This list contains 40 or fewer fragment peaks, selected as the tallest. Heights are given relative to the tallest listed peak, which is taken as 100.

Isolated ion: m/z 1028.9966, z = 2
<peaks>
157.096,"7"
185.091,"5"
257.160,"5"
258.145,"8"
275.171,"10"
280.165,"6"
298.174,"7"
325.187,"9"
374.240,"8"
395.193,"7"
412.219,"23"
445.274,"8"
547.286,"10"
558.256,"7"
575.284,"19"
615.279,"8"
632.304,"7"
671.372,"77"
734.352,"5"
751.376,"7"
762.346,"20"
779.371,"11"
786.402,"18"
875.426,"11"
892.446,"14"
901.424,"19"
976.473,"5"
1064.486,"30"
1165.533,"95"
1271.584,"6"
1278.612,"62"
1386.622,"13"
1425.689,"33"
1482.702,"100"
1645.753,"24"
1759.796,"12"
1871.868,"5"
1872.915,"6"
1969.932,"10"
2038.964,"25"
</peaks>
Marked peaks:
- a2, 157.096
- b2, 185.091
- y2-H2O, 257.160
- y2-NH3, 258.145
- y2, 275.171
- b3-H2O, 280.165
- b3, 298.174
- internal PLN, 325.187
- y3, 374.240
- b4-NH3, 395.193
- b4, 412.219
- y4, 445.274
- a5, 547.286
- b5-NH3, 558.256
- b5, 575.284
- b6-NH3, 615.279
- b6, 632.304
- y6, 671.372
- a7, 751.376
- b7-NH3, 762.346
- b7, 779.371
- y7, 786.402
- b8-NH3, 875.426
- b8, 892.446
- y8, 901.424
- b9-NH3, 976.473
- y9, 1064.486
- y10, 1165.533
- b11, 1271.584
- y11, 1278.612
- b12, 1386.622
- y12, 1425.689
- y13, 1482.702
- y14, 1645.753
- y15, 1759.796
- y16, 1872.915
- y17, 1969.932
Rank 1: SPLNYGFITYDDPEAVQK 0.99
Theoretical neutral mass: 2055.9789 Da | Explained intensity: 95% | Backbone bonds with an ion: 15 of 17 | Taxon: Drosophila melanogaster | Neutral mass: 2055.979 Da | Order not shown by the fragments: P13-E14, Q17-K18

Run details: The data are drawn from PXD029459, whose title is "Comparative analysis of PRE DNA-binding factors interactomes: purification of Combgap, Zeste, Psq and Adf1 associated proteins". The sample analysed here came from Drosophila melanogaster. Experimental condition: strain: S2 cells; material: nuclear extract; extract: immunoprecipitation eluate. Cleavage enzyme: trypsin. MS/MS acquired on Orbitrap Fusion Lumos.